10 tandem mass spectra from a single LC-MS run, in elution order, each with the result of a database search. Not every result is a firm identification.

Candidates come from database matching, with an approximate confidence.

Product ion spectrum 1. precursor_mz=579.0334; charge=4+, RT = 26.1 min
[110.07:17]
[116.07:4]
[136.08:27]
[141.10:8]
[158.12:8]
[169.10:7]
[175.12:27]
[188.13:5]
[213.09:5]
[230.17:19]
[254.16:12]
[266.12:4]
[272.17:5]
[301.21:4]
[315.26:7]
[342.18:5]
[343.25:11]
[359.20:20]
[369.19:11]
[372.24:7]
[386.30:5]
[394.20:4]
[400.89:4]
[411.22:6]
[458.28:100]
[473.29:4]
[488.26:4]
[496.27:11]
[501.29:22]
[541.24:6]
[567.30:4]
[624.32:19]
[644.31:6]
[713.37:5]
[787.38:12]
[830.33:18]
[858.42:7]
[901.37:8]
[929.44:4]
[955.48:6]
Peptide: (+229.16)-LDPRN(+0.98)GDSSDAPAYGAHPSR
Estimated confidence: good, 85%
Modified residues: a TMT 6/10/11-plex tag on the N-terminus and deamidation on N5
Elemental formula: C94[13C]4H150N29[15N]O35
Explained intensity: 76%
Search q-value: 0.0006
Species: Mus musculus
Peak identities:
[110.07:17] <immonium H>
[116.07:4] <?>
[136.08:27] <immonium Y>
[141.10:8] <int AP-CO>
[158.12:8] <?>
[169.10:7] <int AP>
[175.12:27] <y1>
[188.13:5] <?>
[213.09:5] <int DP>
[230.17:19] <cleaved tag>
[254.16:12] <int PR>
[266.12:4] <int GAH>
[272.17:5] <?>
[301.21:4] <?>
[315.26:7] <a1>
[342.18:5] <y3-NH3>
[343.25:11] <b1>
[359.20:20] <y3>
[369.19:11] <int DPR>
[372.24:7] <?>
[386.30:5] <?>
[394.20:4] <y7(2+)>
[400.89:4] <?>
[411.22:6] <?>
[458.28:100] <b2>
[473.29:4] <?>
[488.26:4] <?>
[496.27:11] <y4>
[501.29:22] <?>
[541.24:6] <int PRN(+0.98)GD>
[567.30:4] <y5>
[624.32:19] <y6>
[644.31:6] <b10(2+)>
[713.37:5] <?>
[787.38:12] <y7>
[830.33:18] <?>
[858.42:7] <y8>
[901.37:8] <?>
[929.44:4] <?>
[955.48:6] <y9>

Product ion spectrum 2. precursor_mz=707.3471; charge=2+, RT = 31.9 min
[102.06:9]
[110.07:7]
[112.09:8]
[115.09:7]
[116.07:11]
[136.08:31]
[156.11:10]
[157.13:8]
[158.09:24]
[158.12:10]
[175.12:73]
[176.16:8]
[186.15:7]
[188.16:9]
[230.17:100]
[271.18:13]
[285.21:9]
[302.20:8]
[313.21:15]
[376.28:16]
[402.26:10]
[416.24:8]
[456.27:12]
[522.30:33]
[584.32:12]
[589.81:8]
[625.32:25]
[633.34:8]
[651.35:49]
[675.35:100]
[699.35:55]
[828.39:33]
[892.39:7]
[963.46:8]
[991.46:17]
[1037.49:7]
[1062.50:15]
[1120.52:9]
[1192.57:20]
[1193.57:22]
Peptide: (+229.16)-M(+15.99)E(+14.02)QDEYALR
Estimated confidence: fair, 70%
Other possibilities: (+229.16)-M(+15.99)EQD(+14.02)EYALR (speculative, 15%)
Species: Mus musculus
Peak identities (first sequence):
[102.06:9] <immonium E>
[110.07:7] <?>
[112.09:8] <immonium R-NH3>
[115.09:7] <?>
[116.07:11] <?>
[136.08:31] <immonium Y>
[156.11:10] <?>
[157.13:8] <?>
[158.09:24] <y1-NH3>
[158.12:10] <?>
[175.12:73] <y1>
[176.16:8] <?>
[186.15:7] <?>
[188.16:9] <?>
[230.17:100] <cleaved tag>
[271.18:13] <y2-NH3>
[285.21:9] <?>
[302.20:8] <?>
[313.21:15] <?>
[376.28:16] <?>
[402.26:10] <?>
[416.24:8] <?>
[456.27:12] <b2-CH4SO>
[522.30:33] <y4>
[584.32:12] <b3-CH4SO>
[589.81:8] <?>
[625.32:25] <?>
[633.34:8] <y5-H2O>
[651.35:49] <y5>
[675.35:100] <prec-CH4SO(2+)>
[699.35:55] <b4-CH4SO>
[828.39:33] <b5-CH4SO>
[892.39:7] <b5>
[963.46:8] <?>
[991.46:17] <b6-CH4SO>
[1037.49:7] <y8>
[1062.50:15] <b7-CH4SO>
[1120.52:9] <?>
[1192.57:20] <?>
[1193.57:22] <?>

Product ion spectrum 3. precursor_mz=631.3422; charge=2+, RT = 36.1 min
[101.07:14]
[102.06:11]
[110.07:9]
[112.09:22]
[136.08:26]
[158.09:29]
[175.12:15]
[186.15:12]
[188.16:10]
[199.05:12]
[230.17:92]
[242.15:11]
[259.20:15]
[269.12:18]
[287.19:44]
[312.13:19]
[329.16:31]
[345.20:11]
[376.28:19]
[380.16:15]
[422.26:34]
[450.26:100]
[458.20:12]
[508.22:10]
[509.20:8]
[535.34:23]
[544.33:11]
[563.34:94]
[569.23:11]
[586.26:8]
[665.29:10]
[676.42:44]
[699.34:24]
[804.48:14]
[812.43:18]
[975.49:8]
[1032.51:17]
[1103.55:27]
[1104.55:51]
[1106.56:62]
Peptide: (+229.16)-GYILQED(-18.01)GR
Estimated confidence: good, 85%
Modified residues: a TMT 6/10/11-plex tag on the N-terminus and dehydration on D7
Elemental formula: C53[13C]4H89N14[15N]O17
Explained intensity: 71%
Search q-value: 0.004
Species: Mus musculus
Peak identities:
[101.07:14] <immonium Q>
[102.06:11] <immonium E>
[110.07:9] <?>
[112.09:22] <immonium R-NH3>
[136.08:26] <immonium Y>
[158.09:29] <y1-NH3>
[175.12:15] <y1>
[186.15:12] <?>
[188.16:10] <?>
[199.05:12] <?>
[230.17:92] <cleaved tag>
[242.15:11] <int LQ>
[259.20:15] <a1>
[269.12:18] <?>
[287.19:44] <b1>
[312.13:19] <y3-NH3>
[329.16:31] <y3>
[345.20:11] <?>
[376.28:19] <?>
[380.16:15] <?>
[422.26:34] <a2>
[450.26:100] <b2>
[458.20:12] <y4>
[508.22:10] <?>
[509.20:8] <?>
[535.34:23] <a3>
[544.33:11] <?>
[563.34:94] <b3>
[569.23:11] <y5-NH3>
[586.26:8] <y5>
[665.29:10] <?>
[676.42:44] <b4>
[699.34:24] <y6>
[804.48:14] <b5>
[812.43:18] <y7>
[975.49:8] <y8>
[1032.51:17] <?>
[1103.55:27] <?>
[1104.55:51] <?>
[1106.56:62] <?>

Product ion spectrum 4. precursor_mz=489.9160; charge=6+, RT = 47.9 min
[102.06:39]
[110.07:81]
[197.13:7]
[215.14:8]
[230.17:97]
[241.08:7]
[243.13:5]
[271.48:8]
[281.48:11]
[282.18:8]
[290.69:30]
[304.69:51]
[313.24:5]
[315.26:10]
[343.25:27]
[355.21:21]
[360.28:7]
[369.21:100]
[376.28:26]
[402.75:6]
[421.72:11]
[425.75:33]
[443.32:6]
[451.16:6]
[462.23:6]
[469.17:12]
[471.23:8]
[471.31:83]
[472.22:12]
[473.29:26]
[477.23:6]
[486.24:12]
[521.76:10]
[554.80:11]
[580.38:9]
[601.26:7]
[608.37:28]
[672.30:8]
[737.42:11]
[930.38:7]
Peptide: (+229.16)-IQHELEEAEERADIAESQVNK(+229.16) and a calcium ion in place of two protons (+37.947 Da), position not fixed by the fragments
Estimated confidence: speculative, 20%
Other possibilities: (+229.16)-LQHELEEAEERADIAESQVNK(+229.16) with a calcium ion in place of two protons (+37.947 Da) (unlocalised) (speculative, 20%)
Peak identities (first sequence):
[102.06:39] <immonium E>
[110.07:81] <immonium H>
[197.13:7] <?>
[215.14:8] <int EL-CO>
[230.17:97] <cleaved tag>
[241.08:7] <?>
[243.13:5] <int EL>
[271.48:8] <?>
[281.48:11] <?>
[282.18:8] <?>
[290.69:30] <?>
[304.69:51] <b3(2+)>
[313.24:5] <?>
[315.26:10] <a1>
[343.25:27] <b1>
[355.21:21] <?>
[360.28:7] <?>
[369.21:100] <b4(2+)>
[376.28:26] <y1>
[402.75:6] <?>
[421.72:11] <?>
[425.75:33] <b5(2+)>
[443.32:6] <a2>
[451.16:6] <?>
[462.23:6] <?>
[469.17:12] <?>
[471.23:8] <?>
[471.31:83] <b2>
[472.22:12] <int ERAD>
[473.29:26] <y2-NH3>
[477.23:6] <y6-H2O(2+)>
[486.24:12] <y6(2+)>
[521.76:10] <y7(2+)>
[554.80:11] <b7(2+)>
[580.38:9] <a3>
[601.26:7] <?>
[608.37:28] <b3>
[672.30:8] <?>
[737.42:11] <b4>
[930.38:7] <?>

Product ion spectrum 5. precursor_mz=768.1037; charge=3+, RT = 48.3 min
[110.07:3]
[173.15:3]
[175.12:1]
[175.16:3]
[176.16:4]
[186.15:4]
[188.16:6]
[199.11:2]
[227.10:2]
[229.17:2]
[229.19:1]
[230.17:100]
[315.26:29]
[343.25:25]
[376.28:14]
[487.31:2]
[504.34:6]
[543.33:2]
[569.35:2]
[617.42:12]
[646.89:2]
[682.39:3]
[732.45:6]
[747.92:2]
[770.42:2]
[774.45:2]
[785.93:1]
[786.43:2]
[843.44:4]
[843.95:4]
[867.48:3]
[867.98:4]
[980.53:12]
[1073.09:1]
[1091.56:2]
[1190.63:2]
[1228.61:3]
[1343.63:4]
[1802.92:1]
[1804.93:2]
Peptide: (+229.16)-IPEGEK(+229.16)VD(-18.01)FDDIQK(+229.16)
Estimated confidence: tentative, 45%
Other possibilities: (+229.16)-IPEGEK(+229.16)VDFD(-18.01)DIQK(+229.16) (tentative, 45%)
Species: Mus musculus
Peak identities (first sequence):
[110.07:3] <?>
[173.15:3] <?>
[175.12:1] <?>
[175.16:3] <?>
[176.16:4] <?>
[186.15:4] <?>
[188.16:6] <?>
[199.11:2] <int PE-CO>
[227.10:2] <int PE>
[229.17:2] <?>
[229.19:1] <?>
[230.17:100] <cleaved tag>
[315.26:29] <a1>
[343.25:25] <b1>
[376.28:14] <y1>
[487.31:2] <y2-NH3>
[504.34:6] <y2>
[543.33:2] <?>
[569.35:2] <b3>
[617.42:12] <y3>
[646.89:2] <?>
[682.39:3] <?>
[732.45:6] <y4>
[747.92:2] <?>
[770.42:2] <int PEGEK(+229.16)>
[774.45:2] <y9(2+)>
[785.93:1] <b10(2+)>
[786.43:2] <b10(2+)+i>
[843.44:4] <b11(2+)>
[843.95:4] <b11(2+)+i>
[867.48:3] <y11(2+)>
[867.98:4] <y11(2+)+i>
[980.53:12] <y13(2+)>
[1073.09:1] <?>
[1091.56:2] <y7>
[1190.63:2] <y8>
[1228.61:3] <?>
[1343.63:4] <?>
[1802.92:1] <?>
[1804.93:2] <?>

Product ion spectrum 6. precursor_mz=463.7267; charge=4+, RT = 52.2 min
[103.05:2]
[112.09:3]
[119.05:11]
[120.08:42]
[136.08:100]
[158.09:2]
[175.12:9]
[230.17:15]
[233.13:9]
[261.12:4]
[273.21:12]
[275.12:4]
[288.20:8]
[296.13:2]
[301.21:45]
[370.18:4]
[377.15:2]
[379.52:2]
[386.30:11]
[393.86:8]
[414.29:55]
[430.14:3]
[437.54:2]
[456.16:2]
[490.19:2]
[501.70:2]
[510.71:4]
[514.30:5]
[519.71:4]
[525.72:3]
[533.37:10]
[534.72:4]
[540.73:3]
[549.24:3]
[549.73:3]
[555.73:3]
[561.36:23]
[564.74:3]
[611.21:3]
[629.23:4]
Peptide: (+229.16)-ALFYPYNDSPELR plus a calcium ion in place of two protons (+37.947 Da), site not determined
Estimated confidence: good, 90%
Peak identities:
[103.05:2] <?>
[112.09:3] <immonium R-NH3>
[119.05:11] <?>
[120.08:42] <immonium F>
[136.08:100] <immonium Y>
[158.09:2] <y1-NH3>
[175.12:9] <y1>
[230.17:15] <cleaved tag>
[233.13:9] <int YP-CO>
[261.12:4] <int YP>
[273.21:12] <a1>
[275.12:4] <?>
[288.20:8] <y2>
[296.13:2] <?>
[301.21:45] <b1>
[370.18:4] <?>
[377.15:2] <?>
[379.52:2] <?>
[386.30:11] <a2>
[393.86:8] <?>
[414.29:55] <b2>
[430.14:3] <?>
[437.54:2] <?>
[456.16:2] <?>
[490.19:2] <?>
[501.70:2] <?>
[510.71:4] <?>
[514.30:5] <y4>
[519.71:4] <?>
[525.72:3] <?>
[533.37:10] <a3>
[534.72:4] <?>
[540.73:3] <?>
[549.24:3] <?>
[549.73:3] <?>
[555.73:3] <y9-H2O(2+)>
[561.36:23] <b3>
[564.74:3] <y9(2+)>
[611.21:3] <?>
[629.23:4] <?>

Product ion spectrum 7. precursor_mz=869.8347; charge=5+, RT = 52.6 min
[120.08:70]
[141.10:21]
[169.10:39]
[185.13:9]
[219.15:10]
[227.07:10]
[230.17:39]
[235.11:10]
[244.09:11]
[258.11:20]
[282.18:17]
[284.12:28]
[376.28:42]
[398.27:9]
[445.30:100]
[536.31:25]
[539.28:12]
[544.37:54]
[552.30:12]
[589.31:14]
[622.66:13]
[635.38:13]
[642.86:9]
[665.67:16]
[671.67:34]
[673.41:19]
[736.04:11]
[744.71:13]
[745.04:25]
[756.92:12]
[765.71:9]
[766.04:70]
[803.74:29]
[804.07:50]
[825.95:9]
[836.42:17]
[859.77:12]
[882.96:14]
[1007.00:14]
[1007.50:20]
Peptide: (+229.16)-K(+229.16)AHC(+57.02)LSEVEHDTM(+31.99)PADLPAIAADFVEDQEVC(+57.02)K(+229.16)
Estimated confidence: speculative, 30%
Peak identities:
[120.08:70] <immonium F>
[141.10:21] <?>
[169.10:39] <?>
[185.13:9] <?>
[219.15:10] <?>
[227.07:10] <?>
[230.17:39] <cleaved tag>
[235.11:10] <?>
[244.09:11] <?>
[258.11:20] <int AAD>
[282.18:17] <int LPA>
[284.12:28] <int PAD>
[376.28:42] <y1>
[398.27:9] <b3(2+)>
[445.30:100] <?>
[536.31:25] <y2>
[539.28:12] <int PAIAAD>
[544.37:54] <?>
[552.30:12] <?>
[589.31:14] <?>
[622.66:13] <b12(3+)>
[635.38:13] <y3>
[642.86:9] <b7(2+)>
[665.67:16] <?>
[671.67:34] <?>
[673.41:19] <?>
[736.04:11] <?>
[744.71:13] <?>
[745.04:25] <?>
[756.92:12] <b9(2+)>
[765.71:9] <?>
[766.04:70] <?>
[803.74:29] <?>
[804.07:50] <?>
[825.95:9] <?>
[836.42:17] <?>
[859.77:12] <?>
[882.96:14] <b11(2+)>
[1007.00:14] <?>
[1007.50:20] <y6>

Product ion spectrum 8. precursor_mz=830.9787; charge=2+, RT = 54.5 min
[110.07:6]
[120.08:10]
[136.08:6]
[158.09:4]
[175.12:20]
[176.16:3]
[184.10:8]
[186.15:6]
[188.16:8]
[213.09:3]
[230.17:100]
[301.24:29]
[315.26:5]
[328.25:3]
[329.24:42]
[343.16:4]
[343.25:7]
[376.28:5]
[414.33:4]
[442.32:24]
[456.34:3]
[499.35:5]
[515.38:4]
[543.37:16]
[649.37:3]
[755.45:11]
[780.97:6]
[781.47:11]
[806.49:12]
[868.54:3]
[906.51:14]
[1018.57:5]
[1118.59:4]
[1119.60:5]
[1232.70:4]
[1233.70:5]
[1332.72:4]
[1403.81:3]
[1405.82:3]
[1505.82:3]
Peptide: (+229.16)-VLTPDLYNK(+100.02)LR
Estimated confidence: good, 90%
Modified residues: a TMT 6/10/11-plex tag on the N-terminus and succinylation on K9
Elemental formula: C73[13C]4H126N17[15N]O22
Explained intensity: 71%
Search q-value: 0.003
Species: Mus musculus
Peak identities:
[110.07:6] <?>
[120.08:10] <?>
[136.08:6] <immonium Y>
[158.09:4] <y1-NH3>
[175.12:20] <y1>
[176.16:3] <?>
[184.10:8] <?>
[186.15:6] <?>
[188.16:8] <?>
[213.09:3] <int PD>
[230.17:100] <cleaved tag>
[301.24:29] <a1>
[315.26:5] <?>
[328.25:3] <?>
[329.24:42] <b1>
[343.16:4] <int NK(+100.02)>
[343.25:7] <?>
[376.28:5] <?>
[414.33:4] <a2>
[442.32:24] <b2>
[456.34:3] <?>
[499.35:5] <?>
[515.38:4] <a3>
[543.37:16] <b3>
[649.37:3] <?>
[755.45:11] <b5>
[780.97:6] <?>
[781.47:11] <?>
[806.49:12] <?>
[868.54:3] <b6>
[906.51:14] <y6>
[1018.57:5] <?>
[1118.59:4] <y8>
[1119.60:5] <y8+i>
[1232.70:4] <?>
[1233.70:5] <?>
[1332.72:4] <y10>
[1403.81:3] <?>
[1405.82:3] <?>
[1505.82:3] <?>

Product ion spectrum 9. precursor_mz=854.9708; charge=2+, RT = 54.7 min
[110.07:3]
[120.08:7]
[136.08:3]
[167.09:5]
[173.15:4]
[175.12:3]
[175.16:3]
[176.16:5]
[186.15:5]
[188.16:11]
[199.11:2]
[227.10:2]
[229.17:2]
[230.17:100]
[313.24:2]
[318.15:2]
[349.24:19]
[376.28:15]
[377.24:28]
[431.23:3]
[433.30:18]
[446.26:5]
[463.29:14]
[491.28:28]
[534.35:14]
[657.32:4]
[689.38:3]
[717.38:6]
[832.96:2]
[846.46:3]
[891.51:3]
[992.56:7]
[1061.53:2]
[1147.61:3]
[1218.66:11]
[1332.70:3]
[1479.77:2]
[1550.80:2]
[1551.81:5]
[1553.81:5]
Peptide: (+229.16)-FNPETD(-18.01)FLTGK(+229.16)
Estimated confidence: good, 85%
Modified residues: a TMT 6/10/11-plex tag on the N-terminus, dehydration on D6 and a TMT 6/10/11-plex tag on K11
Elemental formula: C74[13C]8H123N15[15N]2O22
Explained intensity: 79%
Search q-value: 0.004
Species: Mus musculus
Peak identities:
[110.07:3] <?>
[120.08:7] <immonium F>
[136.08:3] <?>
[167.09:5] <?>
[173.15:4] <?>
[175.12:3] <?>
[175.16:3] <?>
[176.16:5] <?>
[186.15:5] <?>
[188.16:11] <?>
[199.11:2] <int PE-CO>
[227.10:2] <int PE>
[229.17:2] <?>
[230.17:100] <cleaved tag>
[313.24:2] <?>
[318.15:2] <?>
[349.24:19] <a1>
[376.28:15] <y1>
[377.24:28] <b1>
[431.23:3] <?>
[433.30:18] <y2>
[446.26:5] <y6(2+)>
[463.29:14] <a2>
[491.28:28] <b2>
[534.35:14] <y3>
[657.32:4] <?>
[689.38:3] <a4>
[717.38:6] <b4>
[832.96:2] <?>
[846.46:3] <prec-NH3(2+)>
[891.51:3] <y6>
[992.56:7] <y7>
[1061.53:2] <?>
[1147.61:3] <?>
[1218.66:11] <y9>
[1332.70:3] <y10>
[1479.77:2] <?>
[1550.80:2] <?>
[1551.81:5] <?>
[1553.81:5] <?>

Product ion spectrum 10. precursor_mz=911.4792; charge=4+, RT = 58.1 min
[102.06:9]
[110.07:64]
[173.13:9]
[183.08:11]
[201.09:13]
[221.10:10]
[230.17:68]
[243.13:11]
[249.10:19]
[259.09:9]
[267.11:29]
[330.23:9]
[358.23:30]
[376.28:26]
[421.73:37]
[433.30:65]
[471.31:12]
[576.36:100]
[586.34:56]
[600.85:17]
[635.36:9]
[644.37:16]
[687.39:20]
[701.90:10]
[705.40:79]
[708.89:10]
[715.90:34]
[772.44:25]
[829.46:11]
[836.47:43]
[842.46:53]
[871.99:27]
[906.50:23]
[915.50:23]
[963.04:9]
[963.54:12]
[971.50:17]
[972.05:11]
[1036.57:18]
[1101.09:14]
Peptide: (+229.16)-QIDQEK(+229.16)SE(+14.02)LQASLEEAEASLEHEE(+14.02)GK(+229.16)
Estimated confidence: good, 85%
Modified residues: a TMT 6/10/11-plex tag on the N-terminus, a TMT 6/10/11-plex tag on K6, methylation on E8, methylation on E24 and a TMT 6/10/11-plex tag on K26
Elemental formula: C147[13C]12H259N36[15N]3O57
Explained intensity: 95%
Species: Mus musculus
Peak identities:
[102.06:9] <immonium E>
[110.07:64] <immonium H>
[173.13:9] <?>
[183.08:11] <int EA-H2O>
[201.09:13] <int EA>
[221.10:10] <?>
[230.17:68] <cleaved tag>
[243.13:11] <int LE>
[249.10:19] <int EH-H2O>
[259.09:9] <int EE>
[267.11:29] <int EH>
[330.23:9] <a1>
[358.23:30] <b1>
[376.28:26] <y1>
[421.73:37] <y5(2+)>
[433.30:65] <y2>
[471.31:12] <b2>
[576.36:100] <y3>
[586.34:56] <b3>
[600.85:17] <b6(2+)>
[635.36:9] <b7-H2O(2+)>
[644.37:16] <b7(2+)>
[687.39:20] <y4-H2O>
[701.90:10] <?>
[705.40:79] <y4>
[708.89:10] <?>
[715.90:34] <b8(2+)>
[772.44:25] <b9(2+)>
[829.46:11] <?>
[836.47:43] <b10(2+)>
[842.46:53] <y5>
[871.99:27] <b11(2+)>
[906.50:23] <b12-H2O(2+)>
[915.50:23] <b12(2+)>
[963.04:9] <b13-H2O(2+)>
[963.54:12] <b13-H2O(2+)+i>
[971.50:17] <y6>
[972.05:11] <b13(2+)>
[1036.57:18] <b14(2+)>
[1101.09:14] <b15(2+)>

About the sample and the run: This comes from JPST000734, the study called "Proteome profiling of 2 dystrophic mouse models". Sampled organism(s): Mus musculus. Sample details: strain: C57BL/6 background; material: tibialis anterior muscle; health: mixed: healthy and Duchenne muscular dystrophy models; time: 16 weeks of age; multiplexed genotypes: wild type, mdx, mdx52 (3 mice each); fraction: IEF fraction 39. Digestion: trypsin. MS2 spectra: HCD, acquired on Q Exactive.